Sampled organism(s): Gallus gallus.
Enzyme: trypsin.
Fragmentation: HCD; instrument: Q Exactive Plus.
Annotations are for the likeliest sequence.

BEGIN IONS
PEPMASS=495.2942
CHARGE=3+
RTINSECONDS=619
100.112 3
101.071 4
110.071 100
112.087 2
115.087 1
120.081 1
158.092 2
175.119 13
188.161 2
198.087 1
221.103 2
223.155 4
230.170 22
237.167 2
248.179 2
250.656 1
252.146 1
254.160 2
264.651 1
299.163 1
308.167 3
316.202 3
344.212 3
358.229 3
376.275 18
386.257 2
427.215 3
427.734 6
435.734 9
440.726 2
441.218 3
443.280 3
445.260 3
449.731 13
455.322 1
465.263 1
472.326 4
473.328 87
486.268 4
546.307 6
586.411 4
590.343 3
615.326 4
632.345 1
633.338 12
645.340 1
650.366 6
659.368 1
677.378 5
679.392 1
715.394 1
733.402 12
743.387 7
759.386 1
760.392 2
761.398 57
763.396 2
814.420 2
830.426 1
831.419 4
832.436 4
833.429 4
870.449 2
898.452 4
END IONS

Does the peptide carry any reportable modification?
Yep: a TMT 6/10/11-plex tag on the N-terminus and a TMT 6/10/11-plex tag on K9.

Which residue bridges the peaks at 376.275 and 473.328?
The step is 97.053; proline (P) has residue mass 97.053 and matches it.

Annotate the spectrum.
y1 376.275, y2 473.328, y2++ 237.167, y3 586.411, b1 358.229, b2 445.260, b3 546.307, b4 633.338, b5 761.398, b6 898.452, b6++ 449.731, b4-H2O 615.326, b5-H2O 743.387, b6-H2O++ 440.726, b6-NH3++ 441.218, a5 733.402, immonium Q 101.071, immonium H 110.071, cleaved tag 230.170

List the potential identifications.
(tmt)-QSTSQHIPK(tmt)
Assignment confidence: confident